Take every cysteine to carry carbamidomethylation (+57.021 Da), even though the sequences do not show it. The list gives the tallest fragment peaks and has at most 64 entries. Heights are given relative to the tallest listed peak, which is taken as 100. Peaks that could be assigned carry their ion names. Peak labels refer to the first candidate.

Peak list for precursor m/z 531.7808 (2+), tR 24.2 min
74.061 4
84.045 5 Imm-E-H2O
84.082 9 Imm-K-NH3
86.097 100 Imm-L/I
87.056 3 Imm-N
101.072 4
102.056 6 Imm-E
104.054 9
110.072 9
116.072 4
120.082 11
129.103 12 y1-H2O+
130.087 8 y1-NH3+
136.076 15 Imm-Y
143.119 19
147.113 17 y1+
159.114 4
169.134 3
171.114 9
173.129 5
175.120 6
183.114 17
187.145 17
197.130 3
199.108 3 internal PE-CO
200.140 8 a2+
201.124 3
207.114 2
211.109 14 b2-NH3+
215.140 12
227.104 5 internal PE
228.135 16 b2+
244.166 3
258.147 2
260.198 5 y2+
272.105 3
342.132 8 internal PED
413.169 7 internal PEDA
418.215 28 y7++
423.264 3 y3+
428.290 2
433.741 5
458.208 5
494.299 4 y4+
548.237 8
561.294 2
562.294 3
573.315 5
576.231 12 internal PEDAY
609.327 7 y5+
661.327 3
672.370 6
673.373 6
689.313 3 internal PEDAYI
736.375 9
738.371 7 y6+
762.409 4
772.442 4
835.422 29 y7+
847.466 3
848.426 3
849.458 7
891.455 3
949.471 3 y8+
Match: LNPEDAYIK
Match probability: 0.99
Error: +7.3 ppm
Matched intensity: 59%

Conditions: Taxonomy: Equus caballus. The sample: material: airway mucus from bronchoalveolar lavage fluid; extract: Alcian Blue precipitated mucus pellet, FASP tryptic digest. enzyme=trypsin. Spectra were acquired by HCD fragmentation; the instrument was Q Exactive HF.